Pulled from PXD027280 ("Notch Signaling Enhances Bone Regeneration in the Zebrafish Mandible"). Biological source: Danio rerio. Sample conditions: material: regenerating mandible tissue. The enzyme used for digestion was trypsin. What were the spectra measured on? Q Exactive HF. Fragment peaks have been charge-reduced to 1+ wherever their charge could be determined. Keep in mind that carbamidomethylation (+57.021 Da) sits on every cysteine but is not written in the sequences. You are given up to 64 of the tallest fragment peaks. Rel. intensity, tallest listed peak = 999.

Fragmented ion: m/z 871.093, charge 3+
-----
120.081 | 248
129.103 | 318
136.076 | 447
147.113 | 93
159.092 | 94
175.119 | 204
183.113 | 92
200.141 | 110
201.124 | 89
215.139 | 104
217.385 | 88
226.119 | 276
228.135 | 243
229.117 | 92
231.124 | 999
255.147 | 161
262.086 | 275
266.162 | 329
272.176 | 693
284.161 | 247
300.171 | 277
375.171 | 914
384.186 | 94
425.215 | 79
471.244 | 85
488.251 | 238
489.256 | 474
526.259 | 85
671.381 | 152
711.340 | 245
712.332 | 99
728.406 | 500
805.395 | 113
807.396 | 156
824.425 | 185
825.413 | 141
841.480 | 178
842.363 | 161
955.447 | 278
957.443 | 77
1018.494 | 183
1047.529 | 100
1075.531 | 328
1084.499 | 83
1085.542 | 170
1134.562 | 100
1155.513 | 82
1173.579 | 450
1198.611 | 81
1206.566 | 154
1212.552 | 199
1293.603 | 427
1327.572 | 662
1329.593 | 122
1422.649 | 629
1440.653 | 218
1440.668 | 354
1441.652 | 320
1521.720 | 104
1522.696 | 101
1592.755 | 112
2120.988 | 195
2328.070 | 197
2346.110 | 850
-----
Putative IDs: {"KHPQSALEQAVESMGGHLNAYTSR": "very strong"}
Mods: none; Chemical formula: C110H175N35O37S; Theoretical neutral mass: 2610.2609 Da; Share of listed intensity explained: 34%; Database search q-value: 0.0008; Protein match: Mitochondrial-processing peptidase subunit beta (uqcrc1, Q6PBH6); Residues: 97-120; Organism: Danio rerio; Measured neutral mass: 2610.257 Da; Stretches of unproven order: K1-H2, P3-Q4, S5-Q9, G16-H17, N19-A20, Y21-S23
Assignments: 175.119 (y1); 526.259 (y4); 711.340 (y6); 824.425 (y7); 1018.494 (y9); 1075.531 (y10); 1206.566 (y11); 1293.603 (y12); 1422.649 (y13); 1521.720 (y14); 1592.755 (y15); 2120.988 (y20); 2346.110 (y22); 1173.579 (y22++); 266.162 (b2); 807.396 (y7-NH3); 2328.070 (y22-H2O); 384.186 (int. PQSA); 136.076 (imm. Y)